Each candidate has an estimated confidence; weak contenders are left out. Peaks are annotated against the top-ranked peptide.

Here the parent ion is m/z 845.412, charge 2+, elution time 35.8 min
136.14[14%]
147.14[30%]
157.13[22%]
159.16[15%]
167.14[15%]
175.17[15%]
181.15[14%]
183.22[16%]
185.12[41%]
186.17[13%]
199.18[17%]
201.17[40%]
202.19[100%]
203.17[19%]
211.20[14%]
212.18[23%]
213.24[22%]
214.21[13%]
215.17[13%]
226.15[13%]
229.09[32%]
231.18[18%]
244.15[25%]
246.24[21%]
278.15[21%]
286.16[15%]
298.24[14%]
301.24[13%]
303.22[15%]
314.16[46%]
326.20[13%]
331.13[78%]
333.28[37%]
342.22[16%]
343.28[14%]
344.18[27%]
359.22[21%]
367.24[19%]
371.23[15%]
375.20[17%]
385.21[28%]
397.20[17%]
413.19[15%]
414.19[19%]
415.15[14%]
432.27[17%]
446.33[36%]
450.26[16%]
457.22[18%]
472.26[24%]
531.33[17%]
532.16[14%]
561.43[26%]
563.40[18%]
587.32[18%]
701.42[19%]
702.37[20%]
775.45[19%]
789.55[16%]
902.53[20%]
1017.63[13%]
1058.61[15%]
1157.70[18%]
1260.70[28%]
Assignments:
147.14 y(1) +K
246.24 y(2) +V
333.28 y(3) +S
446.33 y(4) +L
561.43 y(5) +D
789.55 y(7) +DI
902.53 y(8) +L
1017.63 y(9) +D
1260.70 y(11) +DQ
202.19 b(2) +SN
331.13 b(3) +E
185.12 b(2)-NH3
314.16 b(3)-NH3
413.19 b(4)-NH3
303.22 a(3)
Potential peptides:
  SNEVDQDLDIDLSVK	confident, 99%
Mods: none | Formula: C70H116N18O30 | Calculated mass: 1688.8105 Da | Explained intensity: 37% | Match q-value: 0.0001 | Taxon: Apis mellifera | Residues whose order the peaks leave open: S1-N2, D5-Q6, D9-I10

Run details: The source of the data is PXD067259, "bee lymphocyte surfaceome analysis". Sample organism: Apis mellifera. Proteolysis: trypsin. The fragmentation method was HCD, and the measurements were made on Orbitrap Exploris 240. The fragment scans are low resolution (about ±0.5 m/z).